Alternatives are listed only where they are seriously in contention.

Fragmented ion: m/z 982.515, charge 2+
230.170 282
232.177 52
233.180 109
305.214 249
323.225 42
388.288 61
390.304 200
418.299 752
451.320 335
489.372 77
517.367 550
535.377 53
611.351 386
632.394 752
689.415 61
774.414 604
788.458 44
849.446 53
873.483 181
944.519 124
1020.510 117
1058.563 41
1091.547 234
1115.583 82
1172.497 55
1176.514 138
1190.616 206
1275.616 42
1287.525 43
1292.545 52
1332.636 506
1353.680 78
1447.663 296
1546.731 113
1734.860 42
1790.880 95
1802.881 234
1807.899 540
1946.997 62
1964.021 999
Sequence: [TMTpro]-LVN[Deamidated]GC[Carbamidomethyl]GNAVYC[Carbamidomethyl]K[TMTpro] - 0.99
Mods: a TMTpro tag on the N-terminus, deamidation on N3, carbamidomethylation on C5, carbamidomethylation on C11 and a TMTpro tag on K12
Elemental formula: C72[13C]14H140N18[15N]4O25S2
Theoretical neutral mass: 1963.0152 Da
Bonds covered: 11 of 11
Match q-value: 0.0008
Organism: Python bivittatus
Residues whose order the peaks leave open: none
Ion assignments: 1964.021 -> precursor, 632.394 -> b_3, 418.299 -> b_1, 774.414 -> y_3, 517.367 -> b_2, 1332.636 -> y_9, 611.351 -> y_2, 451.320 -> y_1, 1447.663 -> y_10, 305.214 -> whole tag, 1091.547 -> b_8, 1190.616 -> b_9, 390.304 -> a_1, 873.483 -> y_4, 944.519 -> y_5, 1020.510 -> b_7, 1546.731 -> y_11, 1115.583 -> y_7, 1353.680 -> b_10, 489.372 -> a_2, 689.415 -> b_4, 849.446 -> b_5, 1275.616 -> y_8, 1058.563 -> y_6

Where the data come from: In terms of species, the sample is from Python bivittatus. Recorded for this sample: material: heart ventricle tissue; mixed: pooled feeding timepoints (TMT multiplex). Digestion was done with trypsin. For these measurements the instrument was Q Exactive HF-X. Multiply charged fragments may be listed at their singly charged m/z, since the data were charge-deconvoluted.